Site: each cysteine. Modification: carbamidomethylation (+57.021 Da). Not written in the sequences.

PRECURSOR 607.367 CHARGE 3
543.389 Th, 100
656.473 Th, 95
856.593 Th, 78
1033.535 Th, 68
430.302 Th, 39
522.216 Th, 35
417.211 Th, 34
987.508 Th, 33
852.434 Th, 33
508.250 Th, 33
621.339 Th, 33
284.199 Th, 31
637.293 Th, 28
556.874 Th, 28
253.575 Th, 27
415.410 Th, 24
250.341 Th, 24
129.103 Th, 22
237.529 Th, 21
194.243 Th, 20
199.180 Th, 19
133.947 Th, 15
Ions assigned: y4+ at 430.302, y5+ at 543.389, y6+ at 656.473, y8+ at 856.593, b5+ at 508.250, b6+ at 621.339, y1-H2O+ at 129.103, b8-H2O++ at 417.211, b10-H2O+ at 1033.535, int. LLG at 284.199
Possible peptides:
1. LGAEHIETLSLLLGLLK [0.90]
Chemical formula: C84H146N20O24 | Monoisotopic mass: 1819.0819 Da | Intensity explained: 63% | From protein: ATPase family associated with various cellular activities (AAA) (ANACAC_02763, B0MGP4) | Protein positions: 24-40 | Organism: Anaerostipes caccae

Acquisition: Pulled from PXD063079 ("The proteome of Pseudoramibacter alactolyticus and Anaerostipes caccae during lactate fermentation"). The study's record names Anaerostipes caccae and Pseudoramibacter alactolyticus. Recorded for this sample: material: cells; time: mid-exponential phase. Protein digestion was performed with trypsin. Instrument and fragmentation method: Q Exactive, HCD.